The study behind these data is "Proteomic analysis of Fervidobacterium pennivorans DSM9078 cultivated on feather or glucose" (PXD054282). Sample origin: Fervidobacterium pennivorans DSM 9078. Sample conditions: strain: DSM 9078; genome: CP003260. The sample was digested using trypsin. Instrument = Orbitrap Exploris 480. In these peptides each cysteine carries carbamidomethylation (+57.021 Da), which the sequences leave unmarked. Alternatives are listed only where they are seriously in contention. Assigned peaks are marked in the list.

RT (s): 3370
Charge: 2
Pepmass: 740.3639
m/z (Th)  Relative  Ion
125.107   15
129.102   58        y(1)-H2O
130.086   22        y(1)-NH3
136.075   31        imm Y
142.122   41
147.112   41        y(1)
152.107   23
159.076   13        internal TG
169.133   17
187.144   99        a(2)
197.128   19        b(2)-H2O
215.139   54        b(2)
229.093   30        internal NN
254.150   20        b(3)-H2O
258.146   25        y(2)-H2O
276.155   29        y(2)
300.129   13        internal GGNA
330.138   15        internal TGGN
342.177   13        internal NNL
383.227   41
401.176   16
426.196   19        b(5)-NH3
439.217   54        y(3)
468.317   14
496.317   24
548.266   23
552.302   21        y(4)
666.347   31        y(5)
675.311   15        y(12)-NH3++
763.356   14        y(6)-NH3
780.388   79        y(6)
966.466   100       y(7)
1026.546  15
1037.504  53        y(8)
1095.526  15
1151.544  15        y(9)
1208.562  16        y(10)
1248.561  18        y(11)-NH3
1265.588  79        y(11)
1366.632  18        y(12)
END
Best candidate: LTGGNAWNNLYEK
Confidence in the match: 0.99
Chemical formula: C66H98N18O21
Monoisotopic mass: 1478.7154 Da
Mass error: -1.4 ppm
Matched intensity: 81%
Observed mass: 1478.713 Da